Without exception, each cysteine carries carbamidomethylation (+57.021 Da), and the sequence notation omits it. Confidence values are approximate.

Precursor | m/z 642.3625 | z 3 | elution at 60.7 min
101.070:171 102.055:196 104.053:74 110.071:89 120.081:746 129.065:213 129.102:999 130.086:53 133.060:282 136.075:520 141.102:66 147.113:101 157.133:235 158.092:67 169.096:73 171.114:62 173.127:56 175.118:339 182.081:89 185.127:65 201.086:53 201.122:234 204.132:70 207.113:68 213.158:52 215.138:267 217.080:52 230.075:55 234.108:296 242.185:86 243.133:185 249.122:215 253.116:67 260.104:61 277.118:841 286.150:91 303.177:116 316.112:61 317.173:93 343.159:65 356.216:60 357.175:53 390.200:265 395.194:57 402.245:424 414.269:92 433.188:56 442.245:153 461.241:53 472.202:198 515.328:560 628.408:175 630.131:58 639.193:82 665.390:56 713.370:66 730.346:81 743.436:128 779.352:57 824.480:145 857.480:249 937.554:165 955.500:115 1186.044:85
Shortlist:
1. ELLKPSATDINDIIVGAR, probability 99%
Formula: C84H145N23O28
Precursor error: +1.4 ppm
Bonds covered: 10 of 17
Observed mass: 1924.066 Da
Residues the ladder does not order: E1-L2, K4-D9, G16-A17
Peak assignments: a1 at 102.06, y1-NH3 at 158.09, y1 at 175.12, a2 at 215.14, b2 at 243.13, y3-NH3 at 286.15, y3 at 303.18, int. DIN at 343.16, b3 at 356.22, int. PSAT at 357.18, y4 at 402.25, int. PSATD at 472.20, y5 at 515.33, y6 at 628.41, y7 at 743.44, y8 at 857.48, b9 at 955.50

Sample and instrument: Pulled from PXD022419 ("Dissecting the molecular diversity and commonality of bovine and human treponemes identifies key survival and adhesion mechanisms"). The sample: material: cell pellet. The enzyme used for digestion was trypsin. The instrument used was Q Exactive.